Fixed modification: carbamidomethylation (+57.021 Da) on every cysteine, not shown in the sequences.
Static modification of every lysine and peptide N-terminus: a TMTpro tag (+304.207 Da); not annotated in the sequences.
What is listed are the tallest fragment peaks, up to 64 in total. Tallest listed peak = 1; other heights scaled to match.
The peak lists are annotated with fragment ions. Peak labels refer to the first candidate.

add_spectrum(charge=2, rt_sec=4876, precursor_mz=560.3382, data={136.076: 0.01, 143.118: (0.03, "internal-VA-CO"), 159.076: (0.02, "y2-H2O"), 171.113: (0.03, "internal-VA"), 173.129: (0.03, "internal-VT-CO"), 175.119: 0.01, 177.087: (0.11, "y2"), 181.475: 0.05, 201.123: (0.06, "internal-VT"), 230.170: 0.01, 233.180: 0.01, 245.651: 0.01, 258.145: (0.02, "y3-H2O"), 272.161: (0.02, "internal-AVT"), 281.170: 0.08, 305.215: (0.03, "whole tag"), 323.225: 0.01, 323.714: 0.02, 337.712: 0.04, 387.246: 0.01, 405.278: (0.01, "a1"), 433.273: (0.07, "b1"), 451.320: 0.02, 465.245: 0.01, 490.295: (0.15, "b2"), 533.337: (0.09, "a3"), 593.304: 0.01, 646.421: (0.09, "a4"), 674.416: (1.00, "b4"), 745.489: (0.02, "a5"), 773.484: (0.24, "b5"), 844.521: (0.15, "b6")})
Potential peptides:
* QGAIVAVTG - 0.99
Modified residues: only the fixed ones; Molecular formula: C43[13C]7H87N11[15N]2O15; Mass error: -0.1 ppm; Bond coverage: 6 of 8; Precursor neutral mass: 1118.662 Da; Peptide ends: one end was not made by the enzyme; Residues the ladder does not order: A3-I4, T8-G9

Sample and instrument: The study covers Homo sapiens and Mus musculus. Sample details: run type: fraction series; material: hippocampus; tmt channels: wild type and Crbn knockout mice (4 each); fraction: 7. The protease used was trypsin. The spectra come from Orbitrap Eclipse, and fragmentation was by HCD.